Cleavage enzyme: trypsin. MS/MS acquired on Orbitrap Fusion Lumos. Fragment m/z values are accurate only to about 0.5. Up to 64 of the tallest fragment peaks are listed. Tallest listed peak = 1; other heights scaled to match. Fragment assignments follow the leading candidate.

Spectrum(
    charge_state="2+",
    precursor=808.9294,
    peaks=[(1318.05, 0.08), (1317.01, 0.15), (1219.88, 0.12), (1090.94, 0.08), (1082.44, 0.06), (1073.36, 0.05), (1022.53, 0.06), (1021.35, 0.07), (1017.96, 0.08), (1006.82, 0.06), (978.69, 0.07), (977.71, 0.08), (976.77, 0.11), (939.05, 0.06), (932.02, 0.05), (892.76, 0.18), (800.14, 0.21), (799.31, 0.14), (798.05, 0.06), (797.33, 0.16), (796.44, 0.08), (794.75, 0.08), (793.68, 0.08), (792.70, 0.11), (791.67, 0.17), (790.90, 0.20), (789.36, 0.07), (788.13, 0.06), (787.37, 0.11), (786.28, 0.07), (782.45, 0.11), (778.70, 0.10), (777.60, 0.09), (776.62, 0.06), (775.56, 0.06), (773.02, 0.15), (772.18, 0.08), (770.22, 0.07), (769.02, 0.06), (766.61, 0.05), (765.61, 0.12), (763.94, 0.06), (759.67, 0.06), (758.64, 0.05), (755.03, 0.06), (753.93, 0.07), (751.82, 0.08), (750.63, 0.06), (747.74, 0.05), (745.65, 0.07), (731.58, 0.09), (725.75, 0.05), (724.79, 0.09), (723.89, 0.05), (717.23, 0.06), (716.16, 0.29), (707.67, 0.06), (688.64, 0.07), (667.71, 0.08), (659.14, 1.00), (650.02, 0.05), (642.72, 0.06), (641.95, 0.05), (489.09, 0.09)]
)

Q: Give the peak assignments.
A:
- y12^2, 659.14
- y6, 688.64
- y13^2, 716.16
- y14^2, 759.67
- b8-17, 765.61
- b8-17 13C, 766.61
- b8, 782.45
- precursor-18^2, 800.14
- y8, 892.76
- y11, 1219.88
- y12, 1317.01
- y12 13C, 1318.05

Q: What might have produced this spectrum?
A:
1) VSNPPTEGFSVELLK (high)

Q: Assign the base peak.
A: It is y12^2 at m/z 659.14: the last 12 residues (PPTEGFSVELLK), charge 2+.

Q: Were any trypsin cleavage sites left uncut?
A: No missed sites.

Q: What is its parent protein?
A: Uncharacterized protein (SELMODRAFT_92361, D8RFM7), residues 41 to 55; it is shared, with other genes numbering 1.

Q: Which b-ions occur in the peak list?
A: b8.